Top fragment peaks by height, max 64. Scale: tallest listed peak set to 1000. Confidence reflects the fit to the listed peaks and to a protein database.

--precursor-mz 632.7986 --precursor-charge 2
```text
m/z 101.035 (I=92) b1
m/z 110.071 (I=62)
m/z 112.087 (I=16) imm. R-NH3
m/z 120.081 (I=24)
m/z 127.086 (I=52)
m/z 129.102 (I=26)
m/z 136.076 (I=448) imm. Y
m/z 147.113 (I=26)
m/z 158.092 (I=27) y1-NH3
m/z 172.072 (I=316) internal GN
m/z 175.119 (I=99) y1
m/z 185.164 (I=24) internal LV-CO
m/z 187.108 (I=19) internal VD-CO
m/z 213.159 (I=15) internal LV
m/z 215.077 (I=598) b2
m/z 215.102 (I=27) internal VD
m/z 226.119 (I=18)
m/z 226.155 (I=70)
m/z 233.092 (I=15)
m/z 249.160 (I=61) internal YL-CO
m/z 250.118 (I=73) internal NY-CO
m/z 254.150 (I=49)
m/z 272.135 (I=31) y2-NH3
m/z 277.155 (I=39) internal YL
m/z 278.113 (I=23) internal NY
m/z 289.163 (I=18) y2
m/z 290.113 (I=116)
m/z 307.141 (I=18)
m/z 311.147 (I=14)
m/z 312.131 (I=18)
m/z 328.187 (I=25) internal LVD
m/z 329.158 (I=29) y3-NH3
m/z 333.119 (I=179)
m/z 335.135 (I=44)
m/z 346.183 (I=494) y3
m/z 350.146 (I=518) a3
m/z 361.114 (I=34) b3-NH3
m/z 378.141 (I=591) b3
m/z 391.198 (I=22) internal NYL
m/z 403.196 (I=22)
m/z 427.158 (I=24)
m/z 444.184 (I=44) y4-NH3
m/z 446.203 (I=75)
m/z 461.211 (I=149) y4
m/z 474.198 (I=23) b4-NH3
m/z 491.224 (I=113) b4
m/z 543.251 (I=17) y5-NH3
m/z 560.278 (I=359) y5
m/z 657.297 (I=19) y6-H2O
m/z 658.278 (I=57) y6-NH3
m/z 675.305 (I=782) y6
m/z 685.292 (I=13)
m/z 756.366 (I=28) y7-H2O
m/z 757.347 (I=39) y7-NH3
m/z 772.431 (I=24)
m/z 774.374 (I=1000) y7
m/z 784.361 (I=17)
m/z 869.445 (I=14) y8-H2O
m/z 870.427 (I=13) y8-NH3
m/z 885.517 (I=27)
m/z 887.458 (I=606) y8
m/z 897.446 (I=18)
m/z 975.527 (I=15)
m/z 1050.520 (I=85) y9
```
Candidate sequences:
1) (carb)-GNYLVDVDGNR (99%)
PTMs: carbamylation on the N-terminus | Theoretical neutral mass: 1263.5844 Da | Mass error: -1.4 ppm | Share of listed intensity explained: 88% | Bonds covered: 10 of 10 | Source protein: 4-aminobutyrate aminotransferase, mitochondrial (ABAT, P80404) | Position in protein: 82-92 | Taxon: Homo sapiens | Neutral mass: 1263.583 Da | Order not fixed by the main ion series: none

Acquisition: The sample analysed here came from Homo sapiens. Conditions of this sample: clinical group: histologically normal; time: adult; material: liver; extract: basic reversed-phase peptide fractionation; method: basic reversed-phase fractionation, LTQ Orbitrap Velos; fraction: 23. Enzyme used for proteolysis: trypsin. The fragmentation method was HCD.